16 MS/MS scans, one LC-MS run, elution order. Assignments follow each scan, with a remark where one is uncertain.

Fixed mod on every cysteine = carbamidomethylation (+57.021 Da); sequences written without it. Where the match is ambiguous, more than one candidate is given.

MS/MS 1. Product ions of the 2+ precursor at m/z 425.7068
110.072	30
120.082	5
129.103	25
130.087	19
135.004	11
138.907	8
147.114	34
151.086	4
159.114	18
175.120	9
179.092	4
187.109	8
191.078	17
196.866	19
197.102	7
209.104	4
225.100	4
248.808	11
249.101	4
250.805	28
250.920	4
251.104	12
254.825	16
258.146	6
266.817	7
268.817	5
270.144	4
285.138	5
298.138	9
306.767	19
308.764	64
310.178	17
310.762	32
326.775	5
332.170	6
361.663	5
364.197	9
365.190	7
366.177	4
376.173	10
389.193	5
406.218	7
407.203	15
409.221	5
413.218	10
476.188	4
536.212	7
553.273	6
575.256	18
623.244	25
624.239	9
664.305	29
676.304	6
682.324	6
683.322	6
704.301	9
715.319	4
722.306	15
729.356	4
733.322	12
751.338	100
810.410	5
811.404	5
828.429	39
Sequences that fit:
  VSTQHEK + a sodium ion in place of a proton (+21.982 Da) (site open) 0.90
What each peak is:
y1: 147.114
y2: 298.138
y5: 664.305
y6: 751.338
y6++: 376.173
b2: 187.109
b5: 553.273
b6: 704.301
y1-H2O: 129.103
y1-NH3: 130.087
y6-H2O: 733.322
b3-H2O: 270.144
a2: 159.114
a6: 676.304
immonium H: 110.072

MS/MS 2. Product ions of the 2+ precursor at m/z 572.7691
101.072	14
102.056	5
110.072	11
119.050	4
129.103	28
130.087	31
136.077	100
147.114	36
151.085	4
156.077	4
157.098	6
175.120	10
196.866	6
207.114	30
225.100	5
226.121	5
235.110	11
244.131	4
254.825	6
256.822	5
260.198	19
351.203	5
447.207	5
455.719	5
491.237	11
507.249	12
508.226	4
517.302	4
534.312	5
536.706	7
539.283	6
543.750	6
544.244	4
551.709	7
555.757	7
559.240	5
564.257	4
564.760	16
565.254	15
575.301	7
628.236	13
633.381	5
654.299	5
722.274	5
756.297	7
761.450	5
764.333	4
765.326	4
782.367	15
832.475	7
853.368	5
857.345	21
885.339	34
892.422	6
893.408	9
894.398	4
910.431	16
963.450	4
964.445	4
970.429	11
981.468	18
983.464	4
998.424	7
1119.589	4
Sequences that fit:
  YAQQDQELK plus a sodium ion in place of a proton (+21.982 Da), site not determined 0.90
Source protein: Endoplasmic reticulum chaperone BIP (KAR2, A0A1D8PG96)
Protein's organism: Candida albicans
What each peak is:
y1: 147.114
y2: 260.198
y4: 517.302
y6: 782.367
y7: 910.431
y7++: 455.719
y8: 981.468
y8++: 491.237
b2: 235.110
b5: 628.236
b6: 756.297
b7: 885.339
b8: 998.424
y1-H2O: 129.103
y1-NH3: 130.087
y7-H2O: 892.422
y7-NH3: 893.408
y7-NH3++: 447.207
y8-H2O: 963.450
y8-NH3: 964.445
a2: 207.114
a7: 857.345
a8: 970.429
precursor-NH3++: 564.257
immonium Q: 101.072
immonium E: 102.056
immonium Y: 136.077

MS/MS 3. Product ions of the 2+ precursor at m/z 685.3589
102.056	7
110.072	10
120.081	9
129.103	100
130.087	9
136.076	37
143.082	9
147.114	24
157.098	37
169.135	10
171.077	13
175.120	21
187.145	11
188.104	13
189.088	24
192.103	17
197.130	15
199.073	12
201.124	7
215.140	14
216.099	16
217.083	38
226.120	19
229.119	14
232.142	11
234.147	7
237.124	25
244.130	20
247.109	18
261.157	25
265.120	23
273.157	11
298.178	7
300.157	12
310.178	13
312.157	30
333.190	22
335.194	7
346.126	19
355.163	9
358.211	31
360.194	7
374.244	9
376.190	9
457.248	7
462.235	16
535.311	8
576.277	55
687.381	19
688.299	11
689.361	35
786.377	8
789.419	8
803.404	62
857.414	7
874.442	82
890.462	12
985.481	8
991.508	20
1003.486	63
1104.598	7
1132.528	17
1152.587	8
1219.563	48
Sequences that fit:
  YTITTTTTQPNK as its M+1 isotope 0.99
Matched intensity: 28%
Backbone bonds with an ion: 7 of 11
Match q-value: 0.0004
Source protein: Protein PBN1 (PBN1, Q5A4J4)
Protein's organism: Candida albicans
Residues whose order the peaks leave open: Y1-T2, T6-Q9
What each peak is:
y1: 147.114
y2: 261.157
y3: 358.211
y7: 789.419
y8: 890.462
y9: 991.508
y10: 1104.598
b2: 265.120
y1-H2O: 129.103
y1-NH3: 130.087
y2-NH3: 244.130
b2-H2O: 247.109
b3-H2O: 360.194
a2: 237.124
immonium Y: 136.076

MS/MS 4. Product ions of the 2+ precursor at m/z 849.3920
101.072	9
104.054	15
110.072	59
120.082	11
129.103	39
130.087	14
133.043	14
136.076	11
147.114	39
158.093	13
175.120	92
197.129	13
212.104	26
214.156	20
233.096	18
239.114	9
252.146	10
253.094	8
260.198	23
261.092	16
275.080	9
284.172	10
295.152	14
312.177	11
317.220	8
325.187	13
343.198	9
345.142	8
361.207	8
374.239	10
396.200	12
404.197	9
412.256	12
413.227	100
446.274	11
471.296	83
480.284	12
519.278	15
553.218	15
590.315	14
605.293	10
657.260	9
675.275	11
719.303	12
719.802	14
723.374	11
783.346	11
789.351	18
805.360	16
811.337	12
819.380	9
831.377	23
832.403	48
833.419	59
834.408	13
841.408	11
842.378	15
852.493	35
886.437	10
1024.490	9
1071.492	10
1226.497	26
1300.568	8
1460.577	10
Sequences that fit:
  MENGELHYHDPNLK as its M+1 isotope 0.95
Matched intensity: 37%
Backbone bonds with an ion: 7 of 13
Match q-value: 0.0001
Source protein: Ubiquinone biosynthesis protein COQ4, mitochondrial (COQ4, Q5AI44)
Protein's organism: Candida albicans
Residues whose order the peaks leave open: M1-E2, N3-H7, H9-D10
What each peak is:
y1: 147.114
y2: 260.198
y3: 374.239
y4: 471.296
y6: 723.374
y7: 886.437
b2: 261.092
b7: 811.337
b10: 1226.497
b12++: 719.303
y1-H2O: 129.103
y1-NH3: 130.087
b6-NH3: 657.260
a2: 233.096
a7: 783.346
PNL internal: 325.187
HYHD internal: 553.218
immonium M: 104.054
immonium H: 110.072
immonium Y: 136.076
b12++ M+1: 719.802

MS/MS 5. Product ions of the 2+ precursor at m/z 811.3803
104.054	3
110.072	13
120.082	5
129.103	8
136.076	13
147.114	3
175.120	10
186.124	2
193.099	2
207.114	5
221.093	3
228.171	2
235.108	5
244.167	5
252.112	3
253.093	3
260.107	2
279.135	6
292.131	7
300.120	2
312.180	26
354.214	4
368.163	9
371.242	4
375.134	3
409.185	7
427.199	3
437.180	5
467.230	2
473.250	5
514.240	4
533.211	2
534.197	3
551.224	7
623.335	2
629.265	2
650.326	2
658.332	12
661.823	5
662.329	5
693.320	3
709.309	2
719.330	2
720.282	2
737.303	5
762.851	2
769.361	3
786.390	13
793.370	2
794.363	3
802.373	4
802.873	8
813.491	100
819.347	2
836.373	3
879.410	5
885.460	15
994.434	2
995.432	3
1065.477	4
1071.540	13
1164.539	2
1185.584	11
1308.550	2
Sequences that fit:
  AYGYVADHLDSDHR as its M+3 isotope 0.90
Matched intensity: 25%
Backbone bonds with an ion: 11 of 13
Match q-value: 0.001
Source protein: Uncharacterized protein (CAALFM_C103660WA, A0A1D8PD34)
Protein's organism: Candida albicans
Residues whose order the peaks leave open: A1-Y2, H8-L9
What each peak is:
y1: 175.120
y2: 312.180
y3: 427.199
y4: 514.240
y5: 629.265
y7: 879.410
y8: 994.434
y9: 1065.477
y10: 1164.539
b2: 235.108
b3: 292.131
b4-H2O: 437.180
a2: 207.114
immonium H: 110.072
immonium Y: 136.076
y8 M+1: 995.432

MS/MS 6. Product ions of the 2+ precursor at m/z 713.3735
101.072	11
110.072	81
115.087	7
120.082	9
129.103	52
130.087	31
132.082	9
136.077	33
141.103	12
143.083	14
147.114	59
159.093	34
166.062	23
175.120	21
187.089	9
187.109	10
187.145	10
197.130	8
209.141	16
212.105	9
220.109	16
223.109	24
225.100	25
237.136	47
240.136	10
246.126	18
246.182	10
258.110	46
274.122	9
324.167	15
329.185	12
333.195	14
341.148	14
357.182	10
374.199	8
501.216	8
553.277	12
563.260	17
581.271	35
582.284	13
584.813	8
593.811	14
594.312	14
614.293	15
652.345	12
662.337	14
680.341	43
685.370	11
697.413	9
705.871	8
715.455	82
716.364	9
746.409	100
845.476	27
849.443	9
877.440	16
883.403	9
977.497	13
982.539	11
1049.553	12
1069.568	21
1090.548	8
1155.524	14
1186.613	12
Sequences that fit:
  AADVSHVPTNSTVK 0.99
Precursor error: +4.5 ppm
Matched intensity: 55%
Backbone bonds with an ion: 8 of 13
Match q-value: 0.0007
Source protein: Malate dehydrogenase (MDH1-1, Q5AMP4)
Protein's organism: Candida albicans
Residues whose order the peaks leave open: P8-T12
What each peak is:
y1: 147.114
y2: 246.182
y7: 746.409
y8: 845.476
y9: 982.539
y10: 1069.568
b2: 143.083
b3: 258.110
b4: 357.182
b6: 581.271
b7: 680.341
y1-H2O: 129.103
y1-NH3: 130.087
b6-H2O: 563.260
a2: 115.087
a4: 329.185
a6: 553.277
a7: 652.345
VS internal: 187.109
VP internal: 197.130
HV-CO internal: 209.141
SH internal: 225.100
HV internal: 237.136
VSH internal: 324.167
immonium H: 110.072

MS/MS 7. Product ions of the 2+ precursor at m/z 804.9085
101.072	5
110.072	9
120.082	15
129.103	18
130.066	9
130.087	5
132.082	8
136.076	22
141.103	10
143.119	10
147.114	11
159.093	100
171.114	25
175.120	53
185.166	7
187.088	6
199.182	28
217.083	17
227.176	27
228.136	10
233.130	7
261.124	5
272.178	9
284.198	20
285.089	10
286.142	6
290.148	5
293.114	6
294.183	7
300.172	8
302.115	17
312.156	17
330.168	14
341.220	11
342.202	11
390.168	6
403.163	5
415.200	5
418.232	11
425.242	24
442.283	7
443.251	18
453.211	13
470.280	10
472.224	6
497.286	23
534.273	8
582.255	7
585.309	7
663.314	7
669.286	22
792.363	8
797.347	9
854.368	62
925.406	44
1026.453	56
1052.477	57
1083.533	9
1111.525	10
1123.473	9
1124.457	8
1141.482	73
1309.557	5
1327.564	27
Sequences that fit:
  LLDTIPYEENCLK as its M+1 isotope 0.99
Matched intensity: 25%
Backbone bonds with an ion: 8 of 12
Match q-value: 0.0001
Source protein: Uncharacterized protein (CAALFM_C301680CA, A0A1D8PJ88)
Protein's organism: Candida albicans
Residues whose order the peaks leave open: P6-Y7, N10-L12
What each peak is:
y1: 147.114
y4: 534.273
y5: 663.314
y6: 792.363
y8: 1052.477
b2: 227.176
b3: 342.202
b4: 443.251
y1-H2O: 129.103
y1-NH3: 130.087
b4-H2O: 425.242
a2: 199.182
LDT-H2O internal: 312.156
LDT internal: 330.168
PYE internal: 390.168
immonium Y: 136.076

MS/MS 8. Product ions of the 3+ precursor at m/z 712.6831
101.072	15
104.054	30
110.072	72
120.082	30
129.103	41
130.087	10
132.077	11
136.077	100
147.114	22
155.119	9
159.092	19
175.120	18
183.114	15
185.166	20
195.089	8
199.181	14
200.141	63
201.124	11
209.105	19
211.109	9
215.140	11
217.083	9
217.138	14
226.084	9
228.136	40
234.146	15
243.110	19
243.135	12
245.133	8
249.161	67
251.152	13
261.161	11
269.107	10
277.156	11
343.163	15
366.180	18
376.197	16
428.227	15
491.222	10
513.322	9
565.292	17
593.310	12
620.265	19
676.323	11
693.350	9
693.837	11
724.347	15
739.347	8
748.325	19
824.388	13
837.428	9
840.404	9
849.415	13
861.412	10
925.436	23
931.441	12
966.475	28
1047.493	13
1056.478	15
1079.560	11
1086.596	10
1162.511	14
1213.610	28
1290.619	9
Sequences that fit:
  NLDLHMIEIMTMQHGHSK as its M+1 isotope 0.99
Matched intensity: 44%
Backbone bonds with an ion: 15 of 17
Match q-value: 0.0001
Source protein: T-complex protein 1 subunit zeta (CCT6, A0A1D8PMN9)
Protein's organism: Candida albicans
Residues whose order the peaks leave open: N1-L2, G15-H16
What each peak is:
y1: 147.114
y2: 234.146
y4: 428.227
y5: 565.292
y6: 693.350
y7: 824.388
y8: 925.436
y9: 1056.478
y14++: 840.404
b2: 228.136
b3: 343.163
b5: 593.310
b6: 724.347
b7: 837.428
b8: 966.475
b9: 1079.560
y1-H2O: 129.103
y1-NH3: 130.087
y6-NH3: 676.323
b2-NH3: 211.109
a2: 200.141
DLH internal: 366.180
immonium Q: 101.072
immonium M: 104.054
immonium H: 110.072

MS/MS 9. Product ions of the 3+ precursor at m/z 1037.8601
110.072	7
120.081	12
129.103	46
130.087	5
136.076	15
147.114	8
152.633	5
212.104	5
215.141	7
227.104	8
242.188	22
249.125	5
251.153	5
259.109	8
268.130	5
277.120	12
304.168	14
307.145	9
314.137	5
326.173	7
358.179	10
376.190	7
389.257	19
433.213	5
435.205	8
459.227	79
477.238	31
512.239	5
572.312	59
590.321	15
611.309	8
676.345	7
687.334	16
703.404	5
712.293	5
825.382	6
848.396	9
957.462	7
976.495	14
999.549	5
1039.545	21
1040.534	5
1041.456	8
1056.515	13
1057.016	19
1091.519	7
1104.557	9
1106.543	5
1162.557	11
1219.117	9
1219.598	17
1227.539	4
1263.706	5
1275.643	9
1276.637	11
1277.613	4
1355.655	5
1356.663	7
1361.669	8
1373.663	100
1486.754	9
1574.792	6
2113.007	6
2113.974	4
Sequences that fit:
  LKFPTSPEVPN[+0.9840]YYGEILADKGDIQGACK 0.65
  LKFPTSPEVPNYYGEILADKGDIQGACK as its M+1 isotope 0.30
A deamidated peptide is hard to tell from a heavier isotope of the unmodified one.
Source protein: Protein channel (TOM70, Q59LZ5)
Protein's organism: Candida albicans
What each peak is (first sequence):
y1: 147.114
y2: 307.145
y4: 435.205
y6: 676.345
y8: 848.396
y9: 976.495
y10: 1091.519
y11: 1162.557
y12: 1275.643
y15: 1574.792
y19: 2113.007
y19++: 1057.016
y20++: 1106.543
y22++: 1219.598
y26+++: 957.462
b2: 242.188
b3: 389.257
b9: 999.549
y1-H2O: 129.103
y1-NH3: 130.087
SPE internal: 314.137
PEV internal: 326.173
FPTS internal: 433.213
PTSPE internal: 512.239
PTSPEV internal: 611.309
immonium F: 120.081
immonium Y: 136.076
y12 M+1: 1276.637

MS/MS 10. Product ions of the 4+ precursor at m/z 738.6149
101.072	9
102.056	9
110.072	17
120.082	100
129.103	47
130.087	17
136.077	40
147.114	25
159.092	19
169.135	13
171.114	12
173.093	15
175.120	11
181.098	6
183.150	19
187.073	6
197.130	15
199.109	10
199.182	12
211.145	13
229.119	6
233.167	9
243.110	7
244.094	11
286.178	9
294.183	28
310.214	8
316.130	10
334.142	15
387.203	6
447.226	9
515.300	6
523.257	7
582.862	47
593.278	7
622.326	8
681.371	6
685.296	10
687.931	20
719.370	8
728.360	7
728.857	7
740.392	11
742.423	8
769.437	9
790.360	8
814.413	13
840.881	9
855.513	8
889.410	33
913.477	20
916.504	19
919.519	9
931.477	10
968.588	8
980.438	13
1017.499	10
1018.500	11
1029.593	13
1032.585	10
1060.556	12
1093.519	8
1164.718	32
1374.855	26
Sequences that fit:
  AKQENVSGVFLPTFDSHINEDVNDFK as its M+1 isotope 0.90
Matched intensity: 41%
Backbone bonds with an ion: 12 of 25
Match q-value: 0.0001
Source protein: V-type proton ATPase subunit D (VMA8, P87220)
Protein's organism: Candida albicans
Residues whose order the peaks leave open: A1-G8, F14-H17, N19-D21, N23-D24
What each peak is:
y1: 147.114
y2: 294.183
y4: 523.257
y5: 622.326
y8: 980.438
y9: 1093.519
y13++: 790.360
y14++: 840.881
y15++: 889.410
y15+++: 593.278
b8: 814.413
b9: 913.477
b10: 1060.556
y1-H2O: 129.103
y1-NH3: 130.087
PTFDSH internal: 685.296
immonium Q: 101.072
immonium E: 102.056
immonium H: 110.072
immonium F: 120.082

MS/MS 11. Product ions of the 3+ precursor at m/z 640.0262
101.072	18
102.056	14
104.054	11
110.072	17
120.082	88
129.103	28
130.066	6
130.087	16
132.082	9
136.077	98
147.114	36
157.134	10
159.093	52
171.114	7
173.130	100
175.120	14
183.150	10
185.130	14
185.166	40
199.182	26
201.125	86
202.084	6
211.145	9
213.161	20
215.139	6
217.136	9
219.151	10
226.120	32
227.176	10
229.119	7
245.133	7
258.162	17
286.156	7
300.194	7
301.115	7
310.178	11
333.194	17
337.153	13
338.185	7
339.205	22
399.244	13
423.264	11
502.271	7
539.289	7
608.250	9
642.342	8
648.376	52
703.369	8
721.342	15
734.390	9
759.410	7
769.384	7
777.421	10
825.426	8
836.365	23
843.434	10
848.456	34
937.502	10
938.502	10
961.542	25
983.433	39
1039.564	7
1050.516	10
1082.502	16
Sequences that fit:
  LVWVGSNSLLAEPQLYK as its M+1 isotope 0.99
Matched intensity: 42%
Backbone bonds with an ion: 10 of 16
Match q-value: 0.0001
Source protein: Dolichyl-diphosphooligosaccharide--protein glycosyltransferase subunit WBP1 (WBP1, A0A1D8PF22)
Protein's organism: Candida albicans
Residues whose order the peaks leave open: L1-V2, V4-S8, P13-Q14
What each peak is:
y1: 147.114
y2: 310.178
y3: 423.264
y5: 648.376
y6: 777.421
y7: 848.456
y8: 961.542
b2: 213.161
b3: 399.244
b8: 843.434
y1-H2O: 129.103
y1-NH3: 130.087
y6-H2O: 759.410
b8-H2O: 825.426
a2: 185.166
PQL internal: 339.205
PQLY internal: 502.271
immonium Q: 101.072
immonium E: 102.056
immonium Y: 136.077
immonium W: 159.093

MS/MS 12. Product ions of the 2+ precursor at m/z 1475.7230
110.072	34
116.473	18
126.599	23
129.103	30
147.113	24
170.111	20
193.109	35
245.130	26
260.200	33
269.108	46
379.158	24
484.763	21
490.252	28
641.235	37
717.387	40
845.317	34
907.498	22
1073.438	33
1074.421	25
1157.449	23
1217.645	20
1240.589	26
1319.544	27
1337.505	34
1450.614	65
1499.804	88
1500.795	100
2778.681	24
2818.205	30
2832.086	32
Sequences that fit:
  HMQDEGFEVTYLPVSSEGLINLDDLK as its M+1 isotope 0.90
Matched intensity: 65%
Backbone bonds with an ion: 9 of 25
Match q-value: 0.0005
Source protein: Cysteine desulfurase, mitochondrial (NFS1, P87185)
Protein's organism: Candida albicans
Residues whose order the peaks leave open: H1-M2, Q3-E5, G6-F7, E8-V9, T10-L12, P13-I20, N21-L22
What each peak is:
y1: 147.113
y2: 260.200
y4: 490.252
y6: 717.387
y14: 1499.804
b2: 269.108
b5: 641.235
b7: 845.317
b9: 1073.438
b12: 1450.614
y1-H2O: 129.103
b3-H2O: 379.158
b10-NH3: 1157.449
b11-H2O: 1319.544
immonium H: 110.072
y14 M+1: 1500.795

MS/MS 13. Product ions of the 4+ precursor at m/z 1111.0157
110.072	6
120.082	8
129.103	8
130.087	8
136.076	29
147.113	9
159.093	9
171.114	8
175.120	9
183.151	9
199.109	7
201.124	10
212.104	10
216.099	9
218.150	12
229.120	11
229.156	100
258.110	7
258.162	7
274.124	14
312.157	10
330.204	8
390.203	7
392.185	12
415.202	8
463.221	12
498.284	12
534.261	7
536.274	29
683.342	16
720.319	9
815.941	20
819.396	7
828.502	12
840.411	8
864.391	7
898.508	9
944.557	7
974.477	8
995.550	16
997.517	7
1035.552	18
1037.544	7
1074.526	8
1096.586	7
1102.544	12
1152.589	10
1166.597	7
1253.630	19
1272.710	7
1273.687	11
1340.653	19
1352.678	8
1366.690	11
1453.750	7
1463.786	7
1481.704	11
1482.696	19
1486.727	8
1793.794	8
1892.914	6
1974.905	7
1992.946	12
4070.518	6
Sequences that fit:
  WVEYSQWNQDMSQVEPGWHYWLGYGTN[+0.9840]TPPNALIGDAK as its M+2 isotope 0.50
What each peak is:
y1: 147.113
y2: 218.150
y4: 390.203
y9: 898.508
y10: 995.550
y10++: 498.284
y11: 1096.586
y27++: 1486.727
b3: 415.202
y1-H2O: 129.103
y1-NH3: 130.087
y2-NH3: 201.124
y14-NH3: 1352.678
a2: 258.162
VEY internal: 392.185
immonium H: 110.072
immonium Y: 136.076
immonium W: 159.093

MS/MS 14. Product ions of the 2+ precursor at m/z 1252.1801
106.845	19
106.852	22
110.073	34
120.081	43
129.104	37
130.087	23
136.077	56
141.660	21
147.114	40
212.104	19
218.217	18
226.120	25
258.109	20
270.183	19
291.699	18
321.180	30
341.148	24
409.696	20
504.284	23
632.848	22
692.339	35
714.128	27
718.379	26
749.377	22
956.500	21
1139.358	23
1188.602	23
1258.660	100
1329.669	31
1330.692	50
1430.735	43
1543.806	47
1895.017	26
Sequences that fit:
  LGVAYVDLQLTAPNELIEEISSK as its M+1 isotope 0.90
Matched intensity: 55%
Backbone bonds with an ion: 10 of 22
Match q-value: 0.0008
Source protein: Pentafunctional AROM polypeptide (ARO1, Q5AME2)
Protein's organism: Candida albicans
Residues whose order the peaks leave open: L1-V3, A4-Y5, V6-D7, L8-Q9, P13-I17, E18-I20
What each peak is:
y1: 147.114
y3: 321.180
y6: 692.339
y11: 1258.660
y12: 1329.669
y13: 1430.735
y14: 1543.806
b3: 270.183
b5: 504.284
b7: 718.379
y1-H2O: 129.104
y1-NH3: 130.087
PN internal: 212.104
PNE internal: 341.148
immonium Y: 136.077

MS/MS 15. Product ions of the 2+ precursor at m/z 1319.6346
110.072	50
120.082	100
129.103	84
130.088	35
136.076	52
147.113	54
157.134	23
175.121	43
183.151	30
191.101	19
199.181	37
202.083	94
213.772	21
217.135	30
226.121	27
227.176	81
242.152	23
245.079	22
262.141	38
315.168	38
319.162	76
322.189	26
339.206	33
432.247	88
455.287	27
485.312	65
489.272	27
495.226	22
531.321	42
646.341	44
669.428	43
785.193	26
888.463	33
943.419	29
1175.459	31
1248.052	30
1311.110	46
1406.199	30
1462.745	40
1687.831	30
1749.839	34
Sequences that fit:
  SNLSEFTGDSHFQWIIEDVLGDK as its M+1 isotope 0.90
Matched intensity: 56%
Backbone bonds with an ion: 10 of 22
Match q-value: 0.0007
Source protein: 2-oxoglutarate dehydrogenase, mitochondrial (KGD1, A0A1D8PJ26)
Protein's organism: Candida albicans
Residues whose order the peaks leave open: S1-N2, S4-H11, F12-I15, I16-E17
What each peak is:
y1: 147.113
y2: 262.141
y3: 319.162
y4: 432.247
y5: 531.321
y6: 646.341
y8: 888.463
y12: 1462.745
b2: 202.083
b3: 315.168
y1-H2O: 129.103
y1-NH3: 130.088
II-CO internal: 199.181
II internal: 227.176
ED internal: 245.079
immonium H: 110.072
immonium F: 120.082

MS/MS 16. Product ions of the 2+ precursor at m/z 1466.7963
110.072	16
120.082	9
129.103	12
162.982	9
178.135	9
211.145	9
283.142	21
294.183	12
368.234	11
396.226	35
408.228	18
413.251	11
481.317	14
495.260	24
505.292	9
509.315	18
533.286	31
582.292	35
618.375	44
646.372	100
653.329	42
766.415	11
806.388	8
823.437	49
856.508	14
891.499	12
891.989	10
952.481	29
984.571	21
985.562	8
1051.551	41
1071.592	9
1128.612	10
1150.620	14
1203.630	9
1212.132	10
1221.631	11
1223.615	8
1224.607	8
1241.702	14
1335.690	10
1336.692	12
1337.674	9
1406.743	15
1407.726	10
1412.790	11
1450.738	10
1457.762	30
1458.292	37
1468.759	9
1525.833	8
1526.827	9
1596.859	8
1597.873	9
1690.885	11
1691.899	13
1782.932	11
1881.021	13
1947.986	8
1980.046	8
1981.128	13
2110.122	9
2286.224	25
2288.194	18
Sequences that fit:
  LPANLHPLQSGIGNIANAVVEGLASSNFK as its M+1 isotope 0.99
Matched intensity: 77%
Backbone bonds with an ion: 22 of 28
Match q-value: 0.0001
Source protein: Acetyl-CoA hydrolase (ACH1, P83773)
Protein's organism: Candida albicans
Residues whose order the peaks leave open: L1-P2, A3-N4, P7-L8, G13-N14, N17-A18, F28-K29
What each peak is:
y2: 294.183
y3: 408.228
y4: 495.260
y5: 582.292
y6: 653.329
y7: 766.415
y8: 823.437
y9: 952.481
y10: 1051.551
y11: 1150.620
y13: 1335.690
y14: 1406.743
y17: 1690.885
y23: 2286.224
y24++: 1212.132
b2: 211.145
b4: 396.226
b5: 509.315
b6: 646.372
b8: 856.508
b9: 984.571
b10: 1071.592
b11: 1128.612
b12: 1241.702
b14: 1412.790
b15: 1525.833
b18++: 891.499
b19: 1881.021
y1-H2O: 129.103
y12-H2O: 1203.630
a4: 368.234
a5: 481.317
a6: 618.375
precursor-NH3++: 1457.762
PAN internal: 283.142
PANLH internal: 533.286
immonium H: 110.072
immonium F: 120.082
y13 M+1: 1336.692
b15 M+1: 1526.827
y17 M+1: 1691.899

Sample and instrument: The sample analysed here came from Candida albicans. Conditions of this sample: material: isolated mitochondria; extract: FASP trypsin digest. The protease used was trypsin. The measurements used LTQ Orbitrap Elite as the mass spectrometer and HCD for fragmentation.